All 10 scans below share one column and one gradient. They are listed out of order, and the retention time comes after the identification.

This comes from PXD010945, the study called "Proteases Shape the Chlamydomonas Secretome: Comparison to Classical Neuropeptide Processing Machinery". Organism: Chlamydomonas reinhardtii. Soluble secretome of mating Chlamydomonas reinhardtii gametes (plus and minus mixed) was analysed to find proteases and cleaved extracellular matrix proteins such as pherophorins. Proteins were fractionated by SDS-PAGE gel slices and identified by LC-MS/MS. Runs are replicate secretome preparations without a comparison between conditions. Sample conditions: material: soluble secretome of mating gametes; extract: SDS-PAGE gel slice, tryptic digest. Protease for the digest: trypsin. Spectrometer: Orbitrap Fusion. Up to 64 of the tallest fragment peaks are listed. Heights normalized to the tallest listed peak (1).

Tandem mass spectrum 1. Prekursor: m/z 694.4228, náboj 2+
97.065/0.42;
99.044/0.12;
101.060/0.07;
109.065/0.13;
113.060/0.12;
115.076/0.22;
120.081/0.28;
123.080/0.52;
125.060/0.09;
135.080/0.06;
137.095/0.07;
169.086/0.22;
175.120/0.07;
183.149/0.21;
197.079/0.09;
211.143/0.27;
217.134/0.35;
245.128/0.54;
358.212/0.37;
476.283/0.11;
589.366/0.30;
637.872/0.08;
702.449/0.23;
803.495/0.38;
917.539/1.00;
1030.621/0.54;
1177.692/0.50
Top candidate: LPFINTILSTLR
Estimated confidence: fairly high
Also possible: -
Ions assigned:
120.081 imm(F)
175.120 y1
183.149 a2
211.143 b2
217.134 internal PF-CO
245.128 internal PF
358.212 b3
476.283 y4
589.366 y5
637.872 y11²⁺
702.449 y6
803.495 y7
917.539 y8
1030.621 y9
1177.692 y10
Elution time: 156.8 minutes

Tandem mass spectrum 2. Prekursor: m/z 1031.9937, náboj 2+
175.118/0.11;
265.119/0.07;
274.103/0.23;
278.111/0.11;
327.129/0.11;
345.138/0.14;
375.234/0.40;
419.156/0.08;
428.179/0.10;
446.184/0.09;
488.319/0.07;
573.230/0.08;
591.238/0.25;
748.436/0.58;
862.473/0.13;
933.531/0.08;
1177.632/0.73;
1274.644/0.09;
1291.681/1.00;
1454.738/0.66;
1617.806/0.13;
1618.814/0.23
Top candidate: ATGDTYYNFPANPYITVR
Estimated confidence: high
Also possible: -
Ions assigned:
175.118 y1
265.119 internal TY
274.103 internal TGD
278.111 internal YN
327.129 b4-H2O
345.138 b4
375.234 y3
428.179 b5-H2O
446.184 b5
488.319 y4
591.238 b6-H2O
748.436 y6
862.473 y7
1177.632 y10
1274.644 y11-NH3
1291.681 y11
1454.738 y12
1617.806 y13
1618.814 y13 isotope
Elution time: 109.9 minutes

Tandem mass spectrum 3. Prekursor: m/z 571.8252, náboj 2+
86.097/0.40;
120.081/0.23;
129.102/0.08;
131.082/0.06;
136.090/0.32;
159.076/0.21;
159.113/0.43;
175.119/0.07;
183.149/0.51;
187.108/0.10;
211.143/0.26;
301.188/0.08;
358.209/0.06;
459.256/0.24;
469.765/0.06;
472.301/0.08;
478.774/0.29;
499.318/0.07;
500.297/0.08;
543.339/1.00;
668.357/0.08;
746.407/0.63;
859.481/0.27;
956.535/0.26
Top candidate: SVPLSSITGPGK
Estimated confidence: high
Also possible: -
Ions assigned:
86.097 imm(L/I)
129.102 y1-H2O
131.082 internal TG-CO
159.076 internal TG
159.113 a2
183.149 internal PL-CO
187.108 b2
211.143 internal PL
301.188 y3
358.209 y4
459.256 y5
469.765 y10-H2O²⁺
478.774 y10²⁺
746.407 y8
859.481 y9
956.535 y10
Elution time: 66.6 minutes

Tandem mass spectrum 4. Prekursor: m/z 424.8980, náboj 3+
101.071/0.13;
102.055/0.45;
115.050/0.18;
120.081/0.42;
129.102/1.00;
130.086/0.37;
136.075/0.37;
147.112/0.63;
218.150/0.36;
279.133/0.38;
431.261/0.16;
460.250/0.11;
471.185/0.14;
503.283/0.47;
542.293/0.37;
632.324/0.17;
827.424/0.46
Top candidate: KGVEQVEGVEAK
Estimated confidence: high
Also possible: -
Ions assigned:
101.071 imm(Q)
102.055 imm(E)
129.102 y1-H2O
130.086 y1-NH3
147.112 y1
218.150 y2
503.283 y5
542.293 b5
632.324 y6
827.424 b8
Elution time: 39.1 minutes

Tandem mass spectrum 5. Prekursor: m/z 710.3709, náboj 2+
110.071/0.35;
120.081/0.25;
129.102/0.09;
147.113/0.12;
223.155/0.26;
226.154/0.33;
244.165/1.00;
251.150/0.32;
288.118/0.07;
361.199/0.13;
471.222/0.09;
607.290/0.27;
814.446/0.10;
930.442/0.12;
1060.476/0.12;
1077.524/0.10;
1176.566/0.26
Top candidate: HLQNNPPEFVPK
Estimated confidence: high
Also possible: -
Ions assigned:
110.071 imm(H)
120.081 imm(F)
129.102 y1-H2O
147.113 y1
223.155 a2
226.154 y2-H2O
244.165 y2
251.150 b2
361.199 b3-H2O
471.222 internal PPEF
607.290 b5
930.442 b8
1060.476 b9-NH3
Elution time: 59.4 minutes

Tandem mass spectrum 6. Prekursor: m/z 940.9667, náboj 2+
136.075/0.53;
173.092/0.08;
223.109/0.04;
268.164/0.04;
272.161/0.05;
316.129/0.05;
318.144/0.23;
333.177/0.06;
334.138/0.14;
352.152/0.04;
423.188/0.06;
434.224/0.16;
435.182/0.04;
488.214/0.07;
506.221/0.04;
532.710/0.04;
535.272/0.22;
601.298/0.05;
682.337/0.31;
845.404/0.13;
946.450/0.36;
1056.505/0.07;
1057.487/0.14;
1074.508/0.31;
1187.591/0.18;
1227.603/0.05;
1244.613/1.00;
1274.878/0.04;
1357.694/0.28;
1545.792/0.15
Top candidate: ATYSTLGLQTYFTTGEK
Estimated confidence: high
Also possible: -
Ions assigned:
136.075 imm(Y)
173.092 b2
272.161 internal TLG
318.144 b3-H2O
333.177 y3
334.138 internal TYS-H2O
352.152 internal TYS
423.188 b4
434.224 y4
506.221 b5-H2O
535.272 y5
682.337 y6
845.404 y7
946.450 y8
1056.505 y9-H2O
1057.487 y9-NH3
1074.508 y9
1187.591 y10
1244.613 y11
1357.694 y12
Elution time: 108.7 minutes

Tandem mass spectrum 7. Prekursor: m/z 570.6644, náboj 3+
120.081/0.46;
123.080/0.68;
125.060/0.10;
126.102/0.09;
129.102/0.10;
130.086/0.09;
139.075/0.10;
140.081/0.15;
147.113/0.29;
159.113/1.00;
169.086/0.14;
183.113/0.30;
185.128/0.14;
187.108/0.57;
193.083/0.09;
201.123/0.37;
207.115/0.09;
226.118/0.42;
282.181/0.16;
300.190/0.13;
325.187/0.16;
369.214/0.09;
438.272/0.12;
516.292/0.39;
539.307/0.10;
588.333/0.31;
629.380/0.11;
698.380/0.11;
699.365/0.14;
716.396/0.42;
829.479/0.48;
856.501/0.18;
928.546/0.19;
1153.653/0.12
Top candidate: SVLSVAPQVIQAIQEK
Estimated confidence: high
Also possible: -
Ions assigned:
129.102 y1-H2O
130.086 y1-NH3
147.113 y1
159.113 a2
183.113 internal LS-H2O
185.128 internal AI
187.108 b2
201.123 internal LS
226.118 internal PQ
282.181 b3-H2O
300.190 b3
325.187 internal PQV
369.214 b4-H2O
438.272 internal PQVI
588.333 y5
698.380 y6-H2O
699.365 y6-NH3
716.396 y6
829.479 y7
928.546 y8
1153.653 y10
Elution time: 122.0 minutes

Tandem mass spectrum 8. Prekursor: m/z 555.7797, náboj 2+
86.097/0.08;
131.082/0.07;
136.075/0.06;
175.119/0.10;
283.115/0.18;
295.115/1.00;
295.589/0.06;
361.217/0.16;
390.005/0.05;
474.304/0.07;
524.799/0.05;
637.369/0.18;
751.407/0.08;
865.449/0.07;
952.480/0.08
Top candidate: ASSGGNYLSVR
Estimated confidence: high
Also possible: -
Ions assigned:
86.097 imm(L/I)
131.082 a2
136.075 imm(Y)
175.119 y1
361.217 y3
474.304 y4
637.369 y5
751.407 y6
865.449 y8
952.480 y9
Elution time: 53.7 minutes

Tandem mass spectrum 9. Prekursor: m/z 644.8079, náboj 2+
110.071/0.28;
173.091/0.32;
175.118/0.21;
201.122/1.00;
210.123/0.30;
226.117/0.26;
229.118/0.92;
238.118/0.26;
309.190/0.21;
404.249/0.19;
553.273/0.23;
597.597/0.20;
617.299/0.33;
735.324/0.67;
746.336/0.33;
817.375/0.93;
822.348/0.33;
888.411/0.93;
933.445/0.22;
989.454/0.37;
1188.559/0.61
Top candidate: DIATAAEAQQDR
Estimated confidence: high
Also possible: -
Ions assigned:
173.091 internal AT
175.118 y1
201.122 a2
229.118 b2
617.299 y5
746.336 y6
817.375 y7
888.411 y8
989.454 y9
Elution time: 44.7 minutes

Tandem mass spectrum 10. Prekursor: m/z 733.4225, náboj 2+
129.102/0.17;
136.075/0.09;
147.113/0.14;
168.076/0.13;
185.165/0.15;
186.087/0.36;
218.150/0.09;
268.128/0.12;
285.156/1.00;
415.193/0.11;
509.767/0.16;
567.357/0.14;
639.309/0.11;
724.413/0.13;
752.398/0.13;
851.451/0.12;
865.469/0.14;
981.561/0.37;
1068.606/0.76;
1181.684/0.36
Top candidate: QGVISAETLHLVAK
Estimated confidence: high
Also possible: -
Ions assigned:
129.102 y1-H2O
147.113 y1
168.076 b2-H2O
186.087 b2
218.150 y2
268.128 b3-NH3
285.156 b3
509.767 b10-H2O²⁺
567.357 y5
724.413 precursor-H2O²⁺
1068.606 y10
1181.684 y11
Elution time: 88.1 minutes